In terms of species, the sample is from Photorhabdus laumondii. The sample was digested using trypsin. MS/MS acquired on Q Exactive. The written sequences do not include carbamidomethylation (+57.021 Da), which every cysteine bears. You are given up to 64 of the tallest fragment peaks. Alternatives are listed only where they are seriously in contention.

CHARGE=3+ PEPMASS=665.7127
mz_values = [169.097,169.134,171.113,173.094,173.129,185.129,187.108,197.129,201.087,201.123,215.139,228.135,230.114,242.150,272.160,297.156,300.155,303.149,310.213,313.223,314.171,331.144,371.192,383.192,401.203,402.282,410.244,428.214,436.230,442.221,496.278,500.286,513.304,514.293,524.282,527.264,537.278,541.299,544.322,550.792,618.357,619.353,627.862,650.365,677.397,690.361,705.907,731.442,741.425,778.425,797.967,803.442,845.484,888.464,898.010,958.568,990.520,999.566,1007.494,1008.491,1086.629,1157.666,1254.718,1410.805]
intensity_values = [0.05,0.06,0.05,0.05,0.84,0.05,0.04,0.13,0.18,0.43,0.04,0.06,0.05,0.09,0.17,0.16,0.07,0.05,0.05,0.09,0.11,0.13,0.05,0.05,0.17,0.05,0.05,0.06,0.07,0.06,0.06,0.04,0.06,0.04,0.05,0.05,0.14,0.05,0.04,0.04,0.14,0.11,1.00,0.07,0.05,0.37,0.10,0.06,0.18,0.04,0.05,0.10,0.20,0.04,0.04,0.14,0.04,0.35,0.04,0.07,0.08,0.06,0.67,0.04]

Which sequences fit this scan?
TVAEIAGVPAQINISEVRK [high, 99%]

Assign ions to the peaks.
627.862 = y11++; 173.129 = a2; 1254.718 = y11; 201.123 = b2; 845.484 = y7; 201.087 = int. AE; 401.203 = b4; 272.160 = b3; 297.156 = int. PAQ; 958.568 = y8; 618.357 = y5; 197.129 = int. VP; 619.353 = y11-NH3++; 314.171 = int. AEI; 705.907 = y13++; 242.150 = int. QI; 1086.629 = y9; 300.155 = int. VAE; 496.278 = b5-H2O; 228.135 = int. IN; 1157.666 = y10; 731.442 = y6; 169.134 = int. VP-CO; 383.192 = b4-H2O; 677.397 = y12++; 402.282 = y3; 171.113 = int. VA; 524.282 = int. PAQIN; 169.097 = int. PA; 797.967 = y15++; 371.192 = int. EIAG; 173.094 = int. AE-CO; 185.129 = int. IA; 410.244 = int. PAQI; 898.010 = y17++; 1410.805 = y13; 514.293 = b5

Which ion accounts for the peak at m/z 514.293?
The ion at m/z 514.293 is b5, corresponding to the first 5 residues (TVAEI), charge 1+.